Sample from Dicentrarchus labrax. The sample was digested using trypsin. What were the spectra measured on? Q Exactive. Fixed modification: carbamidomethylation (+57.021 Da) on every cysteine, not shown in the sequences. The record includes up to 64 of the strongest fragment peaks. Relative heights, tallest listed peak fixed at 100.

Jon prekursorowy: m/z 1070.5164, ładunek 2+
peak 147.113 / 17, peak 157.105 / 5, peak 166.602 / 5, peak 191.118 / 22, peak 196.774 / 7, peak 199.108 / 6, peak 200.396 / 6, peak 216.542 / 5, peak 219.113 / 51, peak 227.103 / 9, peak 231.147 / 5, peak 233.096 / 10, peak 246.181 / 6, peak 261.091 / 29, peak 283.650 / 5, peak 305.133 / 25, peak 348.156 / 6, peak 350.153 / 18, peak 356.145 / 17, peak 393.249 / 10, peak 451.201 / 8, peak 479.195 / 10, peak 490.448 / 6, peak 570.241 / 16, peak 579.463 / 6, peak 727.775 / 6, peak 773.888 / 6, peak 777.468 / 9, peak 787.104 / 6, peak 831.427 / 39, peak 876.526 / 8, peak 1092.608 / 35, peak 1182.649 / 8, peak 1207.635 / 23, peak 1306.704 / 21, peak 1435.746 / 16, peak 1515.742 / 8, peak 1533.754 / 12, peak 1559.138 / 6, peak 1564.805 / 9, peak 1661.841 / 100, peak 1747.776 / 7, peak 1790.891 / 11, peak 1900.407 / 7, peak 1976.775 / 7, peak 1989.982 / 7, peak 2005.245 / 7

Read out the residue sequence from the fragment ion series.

Converting the precursor at m/z 1070.5164 (2+) to neutral mass gives 2139.018 Da.

y series, C-terminal end first, starting from the mass of water plus a proton (19.018):
y1 147.113: +128.095 = K
y2 246.181: +99.068 = V
y3 393.249: +147.068 = F
y? 777.468: +384.219 = a gap, left open
y? 876.526: +99.058 = V
y? 1092.608: +216.082 = a gap that fits D + T, or E + S (order open)
y? 1207.635: +115.027 = D
y? 1306.704: +99.069 = V
y? 1435.746: +129.042 = E
y? 1564.805: +129.059 = E
y? 1661.841: +97.036 = P
y? 1790.891: +129.050 = E
Going from the last y ion to the whole peptide (MH+): 349.13 = a gap that fits W + Y (order open)

The b ladder begins at 1.007 (a proton) and is read from the N-terminus:
b2 219.113: +218.106 = a gap that fits A + F (order open)
b3 350.153: +131.040 = M
b4 479.195: +129.042 = E
b? 1747.776: +1268.581 = a gap, left open
The last b ion falls 374.24 short of MH+ minus water, which corresponds to a gap, left open

Combined: [218.106 Da]MEPEEVD[216.082 Da]V[384.219 Da]FVK. These steps give only the mass of each gap.

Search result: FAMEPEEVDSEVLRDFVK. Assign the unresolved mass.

218.106: FA, 218.106 by calculation
216.082: SE, 216.075 by calculation
384.219: LRD, 384.212 by calculation
Peptide mass: 2139.019 Da (calculated).

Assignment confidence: near certain, 99%
Peak annotations: y14 = 1661.841, b2 = 219.113, y14^2 = 831.427, y9 = 1092.608, internal ME = 261.091, y10 = 1207.635, a2 = 191.118, y11 = 1306.704, b3 = 350.153, internal EPE = 356.145, y1 = 147.113, y12 = 1435.746, internal PEEVD = 570.241, y15 = 1790.891, b4 = 479.195, internal ME-CO = 233.096, y3 = 393.249, y13 = 1564.805, internal EP = 227.103, y6 = 777.468, y7 = 876.526, a4 = 451.201, b15 = 1747.776, internal EP-CO = 199.108, y13-H2O^2 = 773.888, y2 = 246.181